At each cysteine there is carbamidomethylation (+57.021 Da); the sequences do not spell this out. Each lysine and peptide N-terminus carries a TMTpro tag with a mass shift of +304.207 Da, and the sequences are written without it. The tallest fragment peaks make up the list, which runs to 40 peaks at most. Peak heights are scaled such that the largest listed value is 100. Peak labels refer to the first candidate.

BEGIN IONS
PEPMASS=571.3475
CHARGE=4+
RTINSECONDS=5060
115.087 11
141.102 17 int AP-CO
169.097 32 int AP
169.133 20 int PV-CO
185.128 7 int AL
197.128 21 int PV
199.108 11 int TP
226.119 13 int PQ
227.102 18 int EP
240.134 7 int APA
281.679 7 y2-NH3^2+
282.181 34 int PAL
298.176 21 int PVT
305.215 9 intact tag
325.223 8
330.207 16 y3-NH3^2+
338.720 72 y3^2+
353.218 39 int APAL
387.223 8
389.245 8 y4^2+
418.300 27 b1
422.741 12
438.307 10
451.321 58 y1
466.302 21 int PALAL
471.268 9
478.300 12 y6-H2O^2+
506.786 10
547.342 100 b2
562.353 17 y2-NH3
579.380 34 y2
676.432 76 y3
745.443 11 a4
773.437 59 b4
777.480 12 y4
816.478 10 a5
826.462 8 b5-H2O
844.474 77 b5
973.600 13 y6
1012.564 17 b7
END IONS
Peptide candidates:
- LEPEAPALALPVTPQK [99%]
Modifications: only the fixed ones; Chemical formula: C93[13C]14H178N20[15N]4O29; Precursor mass error: +2.9 ppm; Intensity explained: 93%; Bond coverage: 10 of 15; From protein: RNA polymerase II-associated protein 1 (RPAP1, Q9BWH6); Protein's organism: Homo sapiens

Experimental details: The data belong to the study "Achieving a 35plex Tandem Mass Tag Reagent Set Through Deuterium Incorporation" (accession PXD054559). organism=Homo sapiens. The sample: material: cells. Digested with trypsin. The fragmentation method was HCD.